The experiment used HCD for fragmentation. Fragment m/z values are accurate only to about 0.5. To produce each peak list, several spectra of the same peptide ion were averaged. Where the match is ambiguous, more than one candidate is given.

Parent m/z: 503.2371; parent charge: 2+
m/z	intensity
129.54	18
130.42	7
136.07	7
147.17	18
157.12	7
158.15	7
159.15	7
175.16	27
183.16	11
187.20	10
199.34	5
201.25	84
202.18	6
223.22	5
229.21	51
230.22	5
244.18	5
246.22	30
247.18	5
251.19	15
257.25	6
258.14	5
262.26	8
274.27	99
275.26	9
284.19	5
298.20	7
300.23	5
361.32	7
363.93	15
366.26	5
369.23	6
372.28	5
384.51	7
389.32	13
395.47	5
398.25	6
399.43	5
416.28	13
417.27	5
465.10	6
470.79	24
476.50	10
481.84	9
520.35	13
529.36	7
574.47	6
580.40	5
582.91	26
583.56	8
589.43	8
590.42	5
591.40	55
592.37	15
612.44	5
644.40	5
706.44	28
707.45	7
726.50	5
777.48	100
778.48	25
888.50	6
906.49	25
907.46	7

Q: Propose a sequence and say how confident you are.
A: VEADAMDVR
Confidence in the match: 99%

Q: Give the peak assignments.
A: {"y1-H2O": 157.12, "y1-NH3": 158.15, "y1": 175.16, "a2": 201.25, "b2": 229.21, "y2-NH3": 257.25, "y2": 274.27, "b3": 300.23, "y3-NH3": 372.28, "y3": 389.32, "y4": 520.35, "y5": 591.40, "y5 isotope": 592.37, "y6": 706.44, "y6 isotope": 707.45, "y7": 777.48, "y7 isotope": 778.48, "y8-H2O": 888.50, "y8": 906.49, "y8 isotope": 907.46}

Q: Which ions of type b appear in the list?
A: b2 and b3.

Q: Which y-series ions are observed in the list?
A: y1, y2, y3, y4, y5, y6, y7 and y8.

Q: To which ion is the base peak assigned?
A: The ion y7 gives the peak at m/z 777.48; it corresponds to the last 7 residues (ADAMDVR), charge 1+.